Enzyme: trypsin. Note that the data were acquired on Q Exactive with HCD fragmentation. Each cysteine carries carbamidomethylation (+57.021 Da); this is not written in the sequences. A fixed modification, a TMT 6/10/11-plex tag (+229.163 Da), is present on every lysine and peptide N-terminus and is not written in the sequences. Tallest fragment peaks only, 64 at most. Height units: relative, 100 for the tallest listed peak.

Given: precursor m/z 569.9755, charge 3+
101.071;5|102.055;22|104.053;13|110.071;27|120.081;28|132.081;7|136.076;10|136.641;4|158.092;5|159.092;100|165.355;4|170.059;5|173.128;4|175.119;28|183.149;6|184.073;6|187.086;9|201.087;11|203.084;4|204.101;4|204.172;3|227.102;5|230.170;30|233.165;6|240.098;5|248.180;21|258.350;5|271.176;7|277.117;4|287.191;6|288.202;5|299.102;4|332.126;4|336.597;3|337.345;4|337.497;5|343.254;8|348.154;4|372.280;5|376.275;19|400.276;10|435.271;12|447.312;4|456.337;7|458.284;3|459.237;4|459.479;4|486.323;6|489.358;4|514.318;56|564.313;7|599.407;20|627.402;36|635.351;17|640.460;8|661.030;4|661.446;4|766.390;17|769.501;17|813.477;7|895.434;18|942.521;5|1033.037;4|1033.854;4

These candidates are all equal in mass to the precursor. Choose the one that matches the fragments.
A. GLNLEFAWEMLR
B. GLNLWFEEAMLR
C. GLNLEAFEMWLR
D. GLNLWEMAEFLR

Answer: D (GLNLWEMAEFLR). b and y ions matched: 6 for A, 8 for B, 6 for C and 13 for D.

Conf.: confident, 99%
Assigned peaks: 159.092 = imm W; 514.318 = b3+; 627.402 = b4+; 230.170 = intact tag; 120.081 = imm F; 175.119 = y1+; 102.055 = imm E; 599.407 = a4+; 895.434 = y7+; 635.351 = y5+; 766.390 = y6+; 104.053 = imm M; 435.271 = y3+; 201.087 = int. AE; 400.276 = b2+; 813.477 = b5+; 564.313 = y4+; 271.176 = y2-NH3+; 486.323 = a3+; 287.191 = b1+; 158.092 = y1-NH3+; 942.521 = b6+; 288.202 = y2+; 372.280 = a2+; 277.117 = int. EF; 332.126 = int. EMA; 348.154 = int. AEF; 203.084 = int. MA